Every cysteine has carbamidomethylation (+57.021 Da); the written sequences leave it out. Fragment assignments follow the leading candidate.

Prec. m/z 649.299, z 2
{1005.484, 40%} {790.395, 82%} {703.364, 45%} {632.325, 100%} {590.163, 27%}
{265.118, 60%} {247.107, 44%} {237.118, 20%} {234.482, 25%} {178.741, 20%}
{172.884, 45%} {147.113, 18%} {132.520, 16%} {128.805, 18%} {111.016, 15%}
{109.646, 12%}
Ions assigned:
* 147.113 = y1 +K
* 632.325 = y6
* 703.364 = y7 +A
* 790.395 = y8 +S
* 1005.484 = y10 +NT
* 265.118 = a2
What it could be:
- EYNTSAPTEASK: 0.90
Molecular formula: C54H84N14O23; Theoretical neutral mass: 1296.5834 Da; Explained intensity: 59%; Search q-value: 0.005; Order taken from the database: E1-Y2, N3-T4, P7-S11

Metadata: The sample material stems from Xenopus laevis. Conditions of this sample: material: egg extract replicating chromatin; fraction: band 07. Cleaved with trypsin. The experiment used Orbitrap Fusion Lumos as its mass spectrometer.